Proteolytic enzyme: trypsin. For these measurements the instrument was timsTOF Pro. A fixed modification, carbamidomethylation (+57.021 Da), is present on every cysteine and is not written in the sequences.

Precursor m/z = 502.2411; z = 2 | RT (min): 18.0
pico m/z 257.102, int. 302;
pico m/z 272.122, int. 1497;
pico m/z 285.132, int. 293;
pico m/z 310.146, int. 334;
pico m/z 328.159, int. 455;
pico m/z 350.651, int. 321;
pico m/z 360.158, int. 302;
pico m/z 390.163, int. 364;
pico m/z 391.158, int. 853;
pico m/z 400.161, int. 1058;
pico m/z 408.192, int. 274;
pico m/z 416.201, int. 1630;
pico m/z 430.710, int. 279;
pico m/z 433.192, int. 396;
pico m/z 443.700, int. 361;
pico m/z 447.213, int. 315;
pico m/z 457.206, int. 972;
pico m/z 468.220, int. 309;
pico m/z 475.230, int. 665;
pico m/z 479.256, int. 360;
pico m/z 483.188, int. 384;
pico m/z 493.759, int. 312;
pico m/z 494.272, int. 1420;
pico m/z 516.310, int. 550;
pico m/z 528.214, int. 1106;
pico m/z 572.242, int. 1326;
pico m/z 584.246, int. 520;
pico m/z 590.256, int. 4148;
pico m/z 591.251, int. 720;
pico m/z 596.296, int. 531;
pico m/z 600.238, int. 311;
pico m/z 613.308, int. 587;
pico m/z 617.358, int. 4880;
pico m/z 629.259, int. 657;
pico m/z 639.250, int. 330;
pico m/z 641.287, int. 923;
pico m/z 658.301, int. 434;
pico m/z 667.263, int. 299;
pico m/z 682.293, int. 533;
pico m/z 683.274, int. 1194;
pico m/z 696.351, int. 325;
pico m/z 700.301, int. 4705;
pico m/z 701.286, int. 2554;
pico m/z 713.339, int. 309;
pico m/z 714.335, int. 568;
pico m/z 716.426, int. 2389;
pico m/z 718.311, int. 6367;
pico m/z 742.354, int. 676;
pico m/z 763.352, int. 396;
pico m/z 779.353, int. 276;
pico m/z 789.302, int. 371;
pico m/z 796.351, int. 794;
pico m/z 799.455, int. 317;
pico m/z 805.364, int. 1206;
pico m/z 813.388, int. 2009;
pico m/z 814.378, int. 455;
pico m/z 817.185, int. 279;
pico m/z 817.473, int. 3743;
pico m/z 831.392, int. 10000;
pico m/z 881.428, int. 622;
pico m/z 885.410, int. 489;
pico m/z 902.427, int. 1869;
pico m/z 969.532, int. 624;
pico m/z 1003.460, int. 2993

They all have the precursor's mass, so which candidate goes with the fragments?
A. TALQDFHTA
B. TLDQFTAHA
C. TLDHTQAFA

(A)
Series b and y, matched ions: 8 for A, 1 for B and 1 for C.

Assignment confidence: 99%
Ions assigned:
int FH 285.132
y3-H2O 310.146
y3 328.159
y6-H2O²⁺ 350.651
int QDF 391.158
int DFH 400.161
y7²⁺ 416.201
y4 475.230
int QDFH 528.214
y5-H2O 572.242
y5 590.256
y6-H2O 700.301
y6-NH3 701.286
y6 718.311
b7-NH3 796.351
b7 813.388
y7-NH3 814.378
y7 831.392
y8-NH3 885.410
y8 902.427